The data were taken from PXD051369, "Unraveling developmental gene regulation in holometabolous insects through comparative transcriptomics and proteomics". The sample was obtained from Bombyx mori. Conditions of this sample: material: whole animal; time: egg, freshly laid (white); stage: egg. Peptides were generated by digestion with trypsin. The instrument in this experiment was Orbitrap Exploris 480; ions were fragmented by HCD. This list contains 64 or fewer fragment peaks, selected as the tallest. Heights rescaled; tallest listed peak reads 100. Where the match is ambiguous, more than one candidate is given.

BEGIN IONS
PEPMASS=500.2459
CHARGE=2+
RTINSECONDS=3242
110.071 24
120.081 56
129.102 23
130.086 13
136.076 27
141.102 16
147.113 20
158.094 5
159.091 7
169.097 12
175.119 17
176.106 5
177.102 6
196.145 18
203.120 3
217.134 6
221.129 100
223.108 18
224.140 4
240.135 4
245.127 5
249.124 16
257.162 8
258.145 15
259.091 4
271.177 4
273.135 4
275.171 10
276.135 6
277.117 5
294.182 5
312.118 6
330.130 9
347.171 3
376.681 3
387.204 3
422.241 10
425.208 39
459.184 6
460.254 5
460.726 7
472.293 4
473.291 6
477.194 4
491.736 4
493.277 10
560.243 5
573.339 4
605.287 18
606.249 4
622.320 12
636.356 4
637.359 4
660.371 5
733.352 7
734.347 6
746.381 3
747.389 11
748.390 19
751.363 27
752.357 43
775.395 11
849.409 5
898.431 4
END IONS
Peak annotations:
- 147.113: y1+
- 275.171: y2+
- 422.241: y3+
- 493.277: y4+
- 622.320: y5+
- 751.363: y6+
- 898.431: y7+
- 249.124: b2+
- 129.102: y1-H2O+
- 130.086: y1-NH3+
- 257.162: y2-H2O+
- 258.145: y2-NH3+
- 733.352: y6-H2O+
- 221.129: a2+
- 259.091: int(EE)
- 276.135: int(FQ)
- 277.117: int(FE)
- 312.118: int(EEA-H2O)
- 330.130: int(EEA)
- 347.171: int(AFQ)
- 120.081: Imm-F
Candidates, best first:
#1 TFEEAFQK, probability 90%
Molecular formula: C46H66N10O15
Cleavages seen: 7 of 7
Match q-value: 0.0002
Neutral mass: 998.477 Da
Residues the ladder does not order: none